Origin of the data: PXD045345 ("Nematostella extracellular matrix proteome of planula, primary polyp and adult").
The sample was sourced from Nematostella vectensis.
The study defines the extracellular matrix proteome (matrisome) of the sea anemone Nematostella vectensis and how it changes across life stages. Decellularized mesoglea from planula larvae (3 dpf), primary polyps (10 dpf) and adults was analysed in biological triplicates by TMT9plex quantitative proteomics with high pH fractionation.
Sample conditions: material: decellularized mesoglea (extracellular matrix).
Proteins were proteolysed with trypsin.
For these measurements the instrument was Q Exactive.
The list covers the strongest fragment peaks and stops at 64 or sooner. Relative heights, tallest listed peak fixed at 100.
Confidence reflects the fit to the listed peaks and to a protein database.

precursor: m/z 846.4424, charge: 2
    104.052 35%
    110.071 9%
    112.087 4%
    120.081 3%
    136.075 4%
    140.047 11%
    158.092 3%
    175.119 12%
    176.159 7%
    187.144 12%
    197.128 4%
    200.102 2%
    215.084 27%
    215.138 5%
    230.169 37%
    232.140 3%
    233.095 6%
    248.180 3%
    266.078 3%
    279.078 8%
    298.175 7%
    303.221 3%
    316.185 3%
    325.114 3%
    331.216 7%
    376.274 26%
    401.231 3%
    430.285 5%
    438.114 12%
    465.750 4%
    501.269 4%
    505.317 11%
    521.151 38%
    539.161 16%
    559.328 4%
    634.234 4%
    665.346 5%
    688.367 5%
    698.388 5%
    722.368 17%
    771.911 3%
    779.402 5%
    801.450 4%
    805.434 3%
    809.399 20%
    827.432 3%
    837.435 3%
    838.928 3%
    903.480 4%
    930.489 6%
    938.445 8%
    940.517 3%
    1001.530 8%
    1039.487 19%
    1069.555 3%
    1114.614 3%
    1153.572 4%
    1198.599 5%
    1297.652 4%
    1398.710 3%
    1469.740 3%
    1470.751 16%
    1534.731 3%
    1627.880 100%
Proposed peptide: (+229.16)-TVEEIEALM(+15.99)AQGR, 99%
PTMs: a TMT 6/10/11-plex tag on the N-terminus and oxidation on M9
Chemical formula: C68[13C]4H123N18[15N]O25S
Monoisotopic mass: 1690.8763 Da
Backbone bonds with an ion: 10 of 12
From protein: Xaa-Pro dipeptidase (NEMVEDRAFT_v1g236342, A7RHF5)
Identified fragments:
    104.052 35% Imm-M
    110.071 9% ?
    112.087 4% Imm-R-17
    120.081 3% ?
    136.075 4% ?
    140.047 11% ?
    158.092 3% y1-17
    175.119 12% y1
    176.159 7% ?
    187.144 12% ?
    197.128 4% ?
    200.102 2% ?
    215.084 27% ?
    215.138 5% ?
    230.169 37% intact tag
    232.140 3% y2
    233.095 6% ?
    248.180 3% ?
    266.078 3% ?
    279.078 8% ?
    298.175 7% ?
    303.221 3% a1
    316.185 3% ?
    325.114 3% ?
    331.216 7% b1
    376.274 26% ?
    401.231 3% ?
    430.285 5% b2
    438.114 12% ?
    465.750 4% ?
    501.269 4% ?
    505.317 11% ?
    521.151 38% ?
    539.161 16% ?
    559.328 4% b3
    634.234 4% ?
    665.346 5% ?
    688.367 5% b4
    698.388 5% y7-64
    722.368 17% ?
    771.911 3% ?
    779.402 5% ?
    801.450 4% b5
    805.434 3% ?
    809.399 20% ?
    827.432 3% y8-64
    837.435 3% p-18^2
    838.928 3% ?
    903.480 4% ?
    930.489 6% b6
    938.445 8% ?
    940.517 3% y9-64
    1001.530 8% b7
    1039.487 19% ?
    1069.555 3% y10-64
    1114.614 3% b8
    1153.572 4% ?
    1198.599 5% y11-64
    1297.652 4% ?
    1398.710 3% ?
    1469.740 3% ?
    1470.751 16% ?
    1534.731 3% ?
    1627.880 100% ?